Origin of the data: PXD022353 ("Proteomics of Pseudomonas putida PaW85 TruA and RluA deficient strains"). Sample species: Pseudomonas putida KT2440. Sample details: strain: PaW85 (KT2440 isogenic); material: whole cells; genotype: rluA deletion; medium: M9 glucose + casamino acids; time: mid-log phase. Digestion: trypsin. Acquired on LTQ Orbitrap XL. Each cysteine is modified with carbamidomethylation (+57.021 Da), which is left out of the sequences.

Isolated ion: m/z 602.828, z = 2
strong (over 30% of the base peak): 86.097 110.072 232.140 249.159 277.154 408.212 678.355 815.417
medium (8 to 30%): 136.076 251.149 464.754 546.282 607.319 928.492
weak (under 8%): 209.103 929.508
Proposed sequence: IYLHAFLDGR (confidence 0.99)
PTMs: none; Calculated monoisotopic mass: 1203.6400 Da; Bond coverage: 6 of 9; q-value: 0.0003; Protein match: 2,3-bisphosphoglycerate-independent phosphoglycerate mutase (gpmI, Q88CX4); Organism: Pseudomonas putida; Precursor neutral mass: 1203.641 Da
Peaks accounted for:
86.097	Imm-L/I
110.072	Imm-H
136.076	Imm-Y
209.103	internal HA
232.140	y2
249.159	a2
251.149	internal LH
277.154	b2
408.212	y7(2+)
464.754	y8(2+)
546.282	y9(2+)
607.319	y5
678.355	y6
815.417	y7
928.492	y8